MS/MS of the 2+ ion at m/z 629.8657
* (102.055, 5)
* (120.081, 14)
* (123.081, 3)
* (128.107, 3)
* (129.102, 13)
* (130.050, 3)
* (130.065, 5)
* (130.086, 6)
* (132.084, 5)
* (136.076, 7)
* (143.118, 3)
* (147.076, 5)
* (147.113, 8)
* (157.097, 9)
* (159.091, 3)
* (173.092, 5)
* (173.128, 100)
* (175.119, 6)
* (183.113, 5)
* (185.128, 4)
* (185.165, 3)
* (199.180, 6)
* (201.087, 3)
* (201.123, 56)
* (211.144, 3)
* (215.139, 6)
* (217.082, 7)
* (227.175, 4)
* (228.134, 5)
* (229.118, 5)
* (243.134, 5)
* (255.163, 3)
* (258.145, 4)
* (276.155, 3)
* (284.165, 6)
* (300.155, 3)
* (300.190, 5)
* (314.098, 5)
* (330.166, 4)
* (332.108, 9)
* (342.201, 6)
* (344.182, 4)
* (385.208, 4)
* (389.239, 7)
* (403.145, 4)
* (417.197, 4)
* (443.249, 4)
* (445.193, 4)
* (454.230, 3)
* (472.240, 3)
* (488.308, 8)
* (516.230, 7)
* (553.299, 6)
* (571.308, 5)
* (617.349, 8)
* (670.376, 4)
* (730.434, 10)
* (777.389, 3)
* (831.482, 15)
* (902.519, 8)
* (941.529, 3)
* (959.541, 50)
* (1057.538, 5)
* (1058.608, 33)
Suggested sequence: SIVGATLEVIQ[Deamidated]K (prob. 0.99)
Calculated mass: 1257.7180 Da
Backbone bonds with an ion: 10 of 11
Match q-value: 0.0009
Measured neutral mass: 1257.717 Da
Residues whose order the peaks leave open: S1-I2
Ions assigned:
- y1, 147.113
- y2, 276.155
- y3, 389.239
- y4, 488.308
- y5, 617.349
- y6, 730.434
- y7, 831.482
- y8, 902.519
- y9, 959.541
- y10, 1058.608
- b2, 201.123
- b3, 300.190
- y1-18, 129.102
- y1-17, 130.086
- y2-18, 258.145
- y8-17^2, 443.249
- y9-18, 941.529
- b2-18, 183.113
- a2, 173.128
- int. VG, 157.097
- int. AT, 173.092
- int. TL, 215.139
- int. VGA, 228.134
- int. EV, 229.118
- int. LE, 243.134
- int. LEV, 342.201
- int. TLE, 344.182
- imm(E), 102.055

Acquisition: The sample originates from Nicotiana benthamiana. The sample: material: leaf; extract: streptavidin-enriched biotinylated proteins; treatment: biotin labelling; method: Q Exactive HF, top7; pooled peak list. Cleavage enzyme: trypsin. Processing: isotope clusters collapsed and converted to charge 1; other peaks left as measured.